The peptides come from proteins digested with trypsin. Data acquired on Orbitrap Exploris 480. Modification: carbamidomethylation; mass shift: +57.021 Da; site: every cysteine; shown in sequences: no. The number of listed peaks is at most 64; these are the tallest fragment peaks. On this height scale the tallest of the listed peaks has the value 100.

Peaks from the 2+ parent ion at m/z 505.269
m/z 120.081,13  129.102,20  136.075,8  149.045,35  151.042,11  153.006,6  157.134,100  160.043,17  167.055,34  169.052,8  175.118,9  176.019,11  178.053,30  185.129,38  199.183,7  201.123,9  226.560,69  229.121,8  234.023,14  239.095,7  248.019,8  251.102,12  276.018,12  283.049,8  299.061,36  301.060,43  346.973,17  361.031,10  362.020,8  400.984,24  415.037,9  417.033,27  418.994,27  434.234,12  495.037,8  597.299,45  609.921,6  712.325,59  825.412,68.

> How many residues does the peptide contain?
It contains 9 residues.

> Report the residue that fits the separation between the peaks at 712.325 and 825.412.
A difference of 113.087 is observed; it matches leucine or isoleucine (L/I), residue mass 113.084.

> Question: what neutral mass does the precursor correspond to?
By the relation M = (m/z − 1.00728) × 2, M is 1008.523 Da.

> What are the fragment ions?
* 175.118 = y1
* 434.234 = y4
* 597.299 = y5
* 712.325 = y6
* 825.412 = y7
* 185.129 = b2
* 157.134 = a2
* 136.075 = imm(Y)

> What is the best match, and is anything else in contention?
AIIDYSTAR (confident, 99%)

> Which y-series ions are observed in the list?
y1, y4, y5, y6 and y7.